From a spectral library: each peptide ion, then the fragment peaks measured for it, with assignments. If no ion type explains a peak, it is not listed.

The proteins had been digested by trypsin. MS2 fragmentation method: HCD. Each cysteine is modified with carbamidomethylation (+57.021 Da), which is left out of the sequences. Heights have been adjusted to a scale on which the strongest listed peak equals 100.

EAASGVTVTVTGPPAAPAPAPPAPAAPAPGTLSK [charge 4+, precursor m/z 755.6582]
155.081	6	internal GP
169.097	46	internal PA
173.092	8	a2+
195.112	13	internal PP
201.087	5	b2+
201.123	5	internal VT
234.144	8	y2+
238.118	7	internal TGP-H2O
240.134	31	internal PAA
256.128	6	internal TGP
266.150	49	internal PPA
302.171	5	internal TVT
337.187	39	internal PPAA
363.202	4	internal PAPP
385.723	13	y8++
408.224	12	internal PAAPA
424.219	6	internal PAPGT
434.239	18	internal PPAAP
497.236	9	b6-H2O+
505.285	46	y11++
515.244	11	b6+
598.278	8	b7-H2O+
602.350	41	y6+
616.287	5	b7+
637.858	100	y14++
697.349	11	b8-H2O+
715.362	11	b8+
721.902	13	y16++
770.439	57	y8+
798.397	7	b9-H2O+
805.947	31	y18++
816.408	7	b9+
841.467	19	y9+
897.465	6	b10-H2O+
912.510	5	y10+
974.040	14	y22++
1009.566	34	y11+
1055.536	6	b12-H2O+
1073.547	5	b12+
1177.655	16	y13+
1274.709	13	y14+
1409.723	9	b16+
Estimated confidence: very high

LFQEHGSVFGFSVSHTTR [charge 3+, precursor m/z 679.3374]
175.118	27	y1+
233.164	40	a2+
261.159	21	b2+
276.166	17	y2+
282.119	15	internal HGS
301.155	16	y5++
350.687	20	y6++
377.212	40	y3+
514.272	38	y4+
601.304	100	y5+
655.322	15	b5+
673.668	25	precursor-NH3+++
700.374	64	y6+
759.875	26	y14++
787.403	83	y7+
799.369	26	b7+
879.905	17	y16-NH3++
880.420	26	b8-H2O+
898.435	19	b8+
991.489	47	y9+
1045.505	17	b9+
1102.531	32	b10+
1138.555	33	y10+
Estimated confidence: very high